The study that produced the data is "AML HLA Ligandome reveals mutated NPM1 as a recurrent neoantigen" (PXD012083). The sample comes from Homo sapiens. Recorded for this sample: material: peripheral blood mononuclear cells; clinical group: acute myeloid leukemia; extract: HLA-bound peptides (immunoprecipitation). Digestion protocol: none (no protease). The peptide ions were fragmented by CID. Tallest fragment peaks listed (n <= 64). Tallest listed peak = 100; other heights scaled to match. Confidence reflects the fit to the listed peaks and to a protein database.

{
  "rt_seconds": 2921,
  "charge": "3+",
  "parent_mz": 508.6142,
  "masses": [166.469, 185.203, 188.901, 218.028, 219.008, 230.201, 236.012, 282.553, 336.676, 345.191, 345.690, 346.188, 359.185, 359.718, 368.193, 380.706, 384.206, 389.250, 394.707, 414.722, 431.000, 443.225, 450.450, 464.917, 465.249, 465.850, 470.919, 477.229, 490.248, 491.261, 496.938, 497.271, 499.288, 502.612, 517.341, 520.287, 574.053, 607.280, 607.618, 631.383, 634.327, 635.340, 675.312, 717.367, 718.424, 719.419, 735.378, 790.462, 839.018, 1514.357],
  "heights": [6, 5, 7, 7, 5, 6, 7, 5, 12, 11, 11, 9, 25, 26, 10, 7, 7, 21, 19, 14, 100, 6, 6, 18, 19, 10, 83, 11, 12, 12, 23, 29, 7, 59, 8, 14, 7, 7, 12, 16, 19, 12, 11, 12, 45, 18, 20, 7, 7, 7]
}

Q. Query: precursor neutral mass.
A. Evaluating 3 × (m/z − 1.00728) gives 1522.821 Da.

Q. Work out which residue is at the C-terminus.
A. L/I = leucine or isoleucine.

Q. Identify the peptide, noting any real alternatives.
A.
1. RLSYNTASNKTRL (0.99)

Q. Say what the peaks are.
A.
  389.250 y3
  517.341 y4
  631.383 y5
  718.424 y6
  359.718 y6(2+)
  520.287 b4
  634.327 b5
  735.378 b6
  368.193 b6(2+)
  717.367 b6-H2O
  359.185 b6-H2O(2+)
  394.707 b7-H2O(2+)
  502.612 prec-H2O(3+)